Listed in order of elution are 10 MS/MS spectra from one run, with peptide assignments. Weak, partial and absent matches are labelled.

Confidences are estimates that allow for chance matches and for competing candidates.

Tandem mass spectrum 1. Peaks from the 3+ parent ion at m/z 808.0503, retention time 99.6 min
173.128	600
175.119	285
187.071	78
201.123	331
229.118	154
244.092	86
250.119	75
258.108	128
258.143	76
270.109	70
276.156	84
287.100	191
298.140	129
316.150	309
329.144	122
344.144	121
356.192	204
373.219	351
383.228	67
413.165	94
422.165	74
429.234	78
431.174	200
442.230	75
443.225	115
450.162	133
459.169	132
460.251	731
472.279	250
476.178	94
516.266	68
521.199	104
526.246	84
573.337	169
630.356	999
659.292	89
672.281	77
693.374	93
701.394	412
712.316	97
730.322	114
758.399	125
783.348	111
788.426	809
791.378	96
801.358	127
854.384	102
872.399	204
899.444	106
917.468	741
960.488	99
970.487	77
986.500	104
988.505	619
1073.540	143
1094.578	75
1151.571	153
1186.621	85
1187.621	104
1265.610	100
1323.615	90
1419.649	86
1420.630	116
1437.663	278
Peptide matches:
1. SLDDLDAAAIN(deam)GNYAESAGLSPTR, probability 0.65
2. SLDDLDAAAINGN(deam)YAESAGLSPTR, probability 0.20
Fragment assignments for the leading candidate:
a2: 173.128
y1: 175.119
internal DA: 187.071
b2: 201.123
internal LD: 229.118
internal DAA: 258.108
internal GLS: 258.143
internal N(deam)GN: 287.100
b3-H2O: 298.140
b3: 316.150
internal DAAA: 329.144
internal LDD: 344.144
y3-NH3: 356.192
y3: 373.219
b4-H2O: 413.165
b4: 431.174
y4-NH3: 443.225
internal N(deam)GNY: 450.162
internal DDLD: 459.169
y4: 460.251
b5-H2O: 526.246
y5: 573.337
y6: 630.356
b6: 659.292
y7: 701.394
b7-H2O: 712.316
b7: 730.322
b8-H2O: 783.348
y8: 788.426
b8: 801.358
b9-H2O: 854.384
b9: 872.399
y9: 917.468
y10-H2O: 970.487
y10: 988.505
y11: 1151.571
y12: 1265.610
y14-H2O: 1419.649
y14-NH3: 1420.630
y14: 1437.663

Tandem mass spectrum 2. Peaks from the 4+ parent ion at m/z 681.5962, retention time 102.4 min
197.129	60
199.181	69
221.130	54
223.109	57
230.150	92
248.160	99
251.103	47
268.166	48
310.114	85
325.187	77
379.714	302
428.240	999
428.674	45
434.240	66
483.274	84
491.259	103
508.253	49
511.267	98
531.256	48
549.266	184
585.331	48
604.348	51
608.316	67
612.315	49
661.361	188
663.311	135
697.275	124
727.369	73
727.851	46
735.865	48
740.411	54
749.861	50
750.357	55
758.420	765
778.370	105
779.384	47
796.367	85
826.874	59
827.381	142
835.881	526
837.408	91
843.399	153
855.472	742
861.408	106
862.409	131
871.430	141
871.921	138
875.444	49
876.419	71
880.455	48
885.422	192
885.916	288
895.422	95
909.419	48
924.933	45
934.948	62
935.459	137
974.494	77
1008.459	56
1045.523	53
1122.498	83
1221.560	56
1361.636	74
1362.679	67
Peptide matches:
1. KTFGN(deam)GGPTIAMNAHGDVVPPGLGWTK, probability 0.95
Theoretical neutral mass: 2722.3537 Da
Precursor mass error: +0.7 ppm
Share of listed intensity explained: 76%
Residues whose order the peaks leave open: K1-T2, F3-G4, P8-T9, M12-A14, G24-W25, T26-K27
Fragment assignments:
internal VP: 197.129
b2: 230.150
y2: 248.160
internal PGL: 268.166
internal HGD: 310.114
internal PGLG: 325.187
y7^2+: 379.714
y8^2+: 428.240
b4: 434.240
y4: 491.259
internal PGLGW: 511.267
b5-H2O: 531.256
b5: 549.266
y5: 604.348
internal PPGLGW: 608.316
internal PGLGWT: 612.315
y6: 661.361
b7: 663.311
y7-H2O: 740.411
b15^2+: 749.861
b15^2+ M+1: 750.357
y7: 758.420
b16^2+: 778.370
b17-H2O^2+: 826.874
b17-NH3^2+: 827.381
b17^2+: 835.881
b9-H2O: 843.399
y8: 855.472
b9: 861.408
y17^2+: 875.444
b18-H2O^2+: 876.419
b18^2+: 885.422
b18^2+ M+1: 885.916
b19^2+: 934.948
b10: 974.494
b11: 1045.523
b14: 1361.636

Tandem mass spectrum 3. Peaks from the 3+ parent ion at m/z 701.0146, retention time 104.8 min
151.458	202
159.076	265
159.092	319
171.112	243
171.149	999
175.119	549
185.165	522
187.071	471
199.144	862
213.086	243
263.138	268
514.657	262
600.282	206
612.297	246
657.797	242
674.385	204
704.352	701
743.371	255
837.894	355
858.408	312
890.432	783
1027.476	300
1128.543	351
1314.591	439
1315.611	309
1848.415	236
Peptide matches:
1. VVLN(deam)GFGVGETHWGC(cam)LAQR, probability 0.90
Theoretical neutral mass: 2100.0211 Da
Precursor mass error: +0.4 ppm
Share of listed intensity explained: 65%
Residues whose order the peaks leave open: L3-N4, G5-V8, G9-E10, G14-Q18
Fragment assignments:
internal GE-CO: 159.076
immonium W: 159.092
a2: 171.149
y1: 175.119
internal GE: 187.071
b2: 199.144
y11^2+: 657.797
y6: 704.352
y15^2+: 837.894
y7: 890.432
y8: 1027.476
y9: 1128.543
y11: 1314.591

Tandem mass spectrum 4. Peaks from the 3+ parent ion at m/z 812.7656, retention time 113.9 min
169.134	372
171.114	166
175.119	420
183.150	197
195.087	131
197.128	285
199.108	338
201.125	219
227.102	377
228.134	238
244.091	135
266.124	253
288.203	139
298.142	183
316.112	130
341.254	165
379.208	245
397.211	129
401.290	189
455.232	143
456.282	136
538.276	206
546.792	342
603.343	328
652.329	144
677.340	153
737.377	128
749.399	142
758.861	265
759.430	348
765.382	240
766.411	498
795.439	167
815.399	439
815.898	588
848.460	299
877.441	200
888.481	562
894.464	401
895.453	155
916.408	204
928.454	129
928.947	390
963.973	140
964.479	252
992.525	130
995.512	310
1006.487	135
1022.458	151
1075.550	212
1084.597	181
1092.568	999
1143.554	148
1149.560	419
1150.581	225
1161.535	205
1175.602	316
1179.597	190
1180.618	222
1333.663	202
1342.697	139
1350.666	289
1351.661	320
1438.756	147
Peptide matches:
1. KLVDFGVEPVGNSPTQYSDLLR at M+2, probability 0.90
Theoretical neutral mass: 2433.2540 Da
Share of listed intensity explained: 51%
Residues whose order the peaks leave open: K1-V3, G6-V7, P9-V10, G11-N12, Y17-D19
Fragment assignments:
internal PV-CO: 169.134
internal PT-CO: 171.114
y1: 175.119
internal PV: 197.128
internal PT: 199.108
internal EP: 227.102
y2: 288.203
b3: 341.254
y3: 401.290
b4: 456.282
y9-NH3^2+: 538.276
y9^2+: 546.792
b5: 603.343
b7: 759.430
y14-NH3^2+: 765.382
y6: 766.411
y7-NH3: 877.441
b8: 888.481
y7: 894.464
y8: 995.512
y9-NH3: 1075.550
b10: 1084.597
y9: 1092.568
y10: 1179.597
b13: 1342.697
y12: 1350.666
y12 M+1: 1351.661

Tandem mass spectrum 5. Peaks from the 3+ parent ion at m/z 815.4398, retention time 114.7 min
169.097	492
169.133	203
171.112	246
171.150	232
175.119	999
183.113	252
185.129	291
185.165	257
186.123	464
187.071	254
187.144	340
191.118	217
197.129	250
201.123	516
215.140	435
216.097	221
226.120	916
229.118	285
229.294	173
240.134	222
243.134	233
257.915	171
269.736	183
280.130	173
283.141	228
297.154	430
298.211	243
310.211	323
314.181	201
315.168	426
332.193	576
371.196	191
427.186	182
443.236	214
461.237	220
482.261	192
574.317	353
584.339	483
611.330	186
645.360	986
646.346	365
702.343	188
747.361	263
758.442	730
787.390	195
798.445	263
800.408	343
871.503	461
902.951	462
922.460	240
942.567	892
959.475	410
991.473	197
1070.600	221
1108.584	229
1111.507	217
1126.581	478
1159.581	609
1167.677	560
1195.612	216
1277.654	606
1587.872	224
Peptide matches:
1. IKNATVVSFDN(deam)SPQALLALEQGK, probability 0.45
2. IKN(deam)ATVVSFDNSPQALLALEQGK, probability 0.40
Fragment assignments for the leading candidate:
y2-H2O: 186.123
internal PQA: 297.154
internal ALL: 298.211
y6-H2O^2+: 314.181
y3-NH3: 315.168
y3: 332.193
internal LEQ: 371.196
y4: 461.237
y5: 574.317
y11^2+: 584.339
y6: 645.360
y7: 758.442
b15^2+: 787.390
y9: 942.567
y10: 1070.600
y11: 1167.677
b12: 1277.654

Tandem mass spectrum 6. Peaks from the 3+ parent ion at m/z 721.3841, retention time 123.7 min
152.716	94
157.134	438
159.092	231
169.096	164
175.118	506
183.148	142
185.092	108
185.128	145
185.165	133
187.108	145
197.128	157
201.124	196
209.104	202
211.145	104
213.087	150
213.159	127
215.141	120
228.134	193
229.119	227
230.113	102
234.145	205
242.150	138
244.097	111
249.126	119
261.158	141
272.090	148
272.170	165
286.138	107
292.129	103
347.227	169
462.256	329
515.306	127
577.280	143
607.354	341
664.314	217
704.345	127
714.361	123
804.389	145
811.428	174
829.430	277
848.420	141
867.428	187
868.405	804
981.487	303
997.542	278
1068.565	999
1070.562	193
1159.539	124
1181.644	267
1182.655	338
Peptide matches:
1. KLDGALGSSPAAILFGSN(deam)DLSK, probability 0.90
Theoretical neutral mass: 2161.1267 Da
Precursor mass error: +1.8 ppm
Share of listed intensity explained: 45%
Residues whose order the peaks leave open: K1-S9, P10-A11, F15-G16, S21-K22
Fragment assignments:
y2: 234.145
internal GAL: 242.150
internal LDG: 286.138
internal FGS: 292.129
y3: 347.227
y4: 462.256
y5: 577.280
y6: 664.314
b9-H2O: 811.428
b9: 829.430
y8: 868.405
y9: 981.487
b11: 997.542
b12: 1068.565
b13: 1181.644
b13 M+1: 1182.655

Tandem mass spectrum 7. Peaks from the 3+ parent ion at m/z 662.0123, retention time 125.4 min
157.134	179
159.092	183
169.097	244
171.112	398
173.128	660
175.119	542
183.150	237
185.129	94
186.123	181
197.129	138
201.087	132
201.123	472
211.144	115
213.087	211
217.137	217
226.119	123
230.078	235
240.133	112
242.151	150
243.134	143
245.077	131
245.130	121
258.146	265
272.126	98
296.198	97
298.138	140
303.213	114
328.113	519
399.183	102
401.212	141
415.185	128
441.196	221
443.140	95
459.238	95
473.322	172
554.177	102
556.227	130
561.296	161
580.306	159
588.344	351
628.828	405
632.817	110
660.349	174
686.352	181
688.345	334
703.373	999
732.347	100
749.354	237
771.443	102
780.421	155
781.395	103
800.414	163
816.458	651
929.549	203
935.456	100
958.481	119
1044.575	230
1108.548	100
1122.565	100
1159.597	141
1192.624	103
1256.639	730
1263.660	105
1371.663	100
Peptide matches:
1. LSIGLEDPDDLIDDLK(cam)R, probability 0.55
2. something else, probability 0.45
Fragment assignments:
internal IG: 171.112
a2: 173.128
y1: 175.119
b2: 201.123
internal DP: 213.087
internal SIG-H2O: 240.133
internal LE: 243.134
internal ED: 245.077
internal SIG: 258.146
b3-H2O: 296.198
internal DPD: 328.113
internal GLED: 415.185
internal PDDL: 441.196
internal DPDD: 443.140
y3: 473.322
y9^2+: 580.306
y4: 588.344
y10^2+: 628.828
y11^2+: 686.352
y5: 703.373
y6: 816.458
y7: 929.549
y8: 1044.575
y9: 1159.597
y10: 1256.639
b12-H2O: 1263.660
y11: 1371.663

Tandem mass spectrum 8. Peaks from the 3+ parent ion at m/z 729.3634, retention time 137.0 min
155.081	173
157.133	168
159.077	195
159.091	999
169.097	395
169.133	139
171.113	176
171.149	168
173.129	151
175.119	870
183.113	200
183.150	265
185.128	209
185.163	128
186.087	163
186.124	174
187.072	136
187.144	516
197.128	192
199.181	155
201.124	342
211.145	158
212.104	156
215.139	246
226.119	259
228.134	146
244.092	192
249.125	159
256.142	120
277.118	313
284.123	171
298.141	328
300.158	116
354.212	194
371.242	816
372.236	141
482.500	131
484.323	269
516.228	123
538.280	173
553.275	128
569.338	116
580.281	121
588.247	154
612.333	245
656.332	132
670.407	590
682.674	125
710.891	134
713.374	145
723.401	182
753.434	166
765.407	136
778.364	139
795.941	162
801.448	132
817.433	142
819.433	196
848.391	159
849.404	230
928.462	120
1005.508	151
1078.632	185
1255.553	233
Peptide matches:
1. TLWHVQDEM(ox)DLMWIPVR at M+1, probability 0.45
2. TLWHVQDEMDLM(ox)WIPVR at M+1, probability 0.45
Localization is not certain.
Fragment assignments for the leading candidate:
immonium W: 159.091
y1: 175.119
y3^2+: 186.124
a2: 187.144
b2-H2O: 197.128
b2: 215.139
y3-NH3: 354.212
y3: 371.242
y4: 484.323
b4: 538.280
y5: 670.407
b6: 765.407
y6: 801.448

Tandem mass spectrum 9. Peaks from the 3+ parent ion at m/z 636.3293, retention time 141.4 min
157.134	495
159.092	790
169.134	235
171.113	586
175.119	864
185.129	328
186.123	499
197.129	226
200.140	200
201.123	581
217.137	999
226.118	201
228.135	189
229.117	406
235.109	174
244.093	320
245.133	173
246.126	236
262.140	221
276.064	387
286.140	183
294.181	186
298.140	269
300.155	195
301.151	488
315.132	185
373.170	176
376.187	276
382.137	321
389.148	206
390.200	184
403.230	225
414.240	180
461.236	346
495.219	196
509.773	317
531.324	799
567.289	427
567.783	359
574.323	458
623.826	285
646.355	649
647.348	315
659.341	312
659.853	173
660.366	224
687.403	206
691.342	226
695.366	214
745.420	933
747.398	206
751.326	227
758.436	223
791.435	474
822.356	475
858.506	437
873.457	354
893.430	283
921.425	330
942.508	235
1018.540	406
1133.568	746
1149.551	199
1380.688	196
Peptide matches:
1. VADQISDAVLDAILAQDK and a sodium ion in place of a proton (+21.982 Da), position not fixed by the fragments, probability 0.90
Fragment assignments:
b2: 171.113
y2: 262.140
b3: 286.140
internal LDA: 300.155
internal ADQ: 315.132
y3-NH3: 373.170
y3: 390.200
y4: 461.236
y5: 574.323
y12^2+: 647.348
y6: 687.403
y14^2+: 747.398
b7: 751.326
y7: 758.436
b8: 822.356
y8: 873.457
a9: 893.430
b9: 921.425
b11: 1149.551
y13: 1380.688

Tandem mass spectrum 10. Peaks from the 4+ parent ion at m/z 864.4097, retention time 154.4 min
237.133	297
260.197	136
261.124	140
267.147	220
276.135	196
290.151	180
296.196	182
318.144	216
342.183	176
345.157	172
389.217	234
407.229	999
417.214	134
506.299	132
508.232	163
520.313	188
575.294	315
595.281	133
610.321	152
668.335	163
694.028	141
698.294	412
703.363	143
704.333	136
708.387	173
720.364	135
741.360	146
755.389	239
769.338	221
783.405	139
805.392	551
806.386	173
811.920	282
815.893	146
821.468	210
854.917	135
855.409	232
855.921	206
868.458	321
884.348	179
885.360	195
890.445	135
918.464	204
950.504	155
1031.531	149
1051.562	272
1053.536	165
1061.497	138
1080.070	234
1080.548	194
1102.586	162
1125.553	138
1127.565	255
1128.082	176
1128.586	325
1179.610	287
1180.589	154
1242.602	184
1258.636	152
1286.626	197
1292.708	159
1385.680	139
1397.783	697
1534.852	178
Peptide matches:
1. HVASMGDAN(deam)STEFNLDTEHPVVALITEWVDR, probability 0.55
2. HVASMGDANSTEFN(deam)LDTEHPVVALITEWVDR, probability 0.30
Fragment assignments for the leading candidate:
b2: 237.133
y2: 290.151
internal PVV: 296.196
y3: 389.217
b5-H2O: 508.232
y4: 575.294
b7: 698.294
y5: 704.333
b8: 769.338
y6: 805.392
b9: 884.348
y7: 918.464
y9: 1102.586
y19^2+: 1127.565
y21^2+: 1242.602
y12: 1397.783
y13: 1534.852

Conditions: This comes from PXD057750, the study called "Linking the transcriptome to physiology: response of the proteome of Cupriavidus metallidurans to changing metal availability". The sample comes from Cupriavidus metallidurans CH34. Ultrasonication, ultracentrifugation into soluble and membrane fractions, SP3 digestion with trypsin/Lys-C, C18 cleanup; 180 min nanoLC gradient, Orbitrap Exploris 480 with FAIMS, label-free. The sample: medium: Tris-buffered mineral salt medium with sodium gluconate. The protein sample was treated with trypsin for digestion. The fragmentation method was HCD, and the measurements were made on Orbitrap Exploris 480.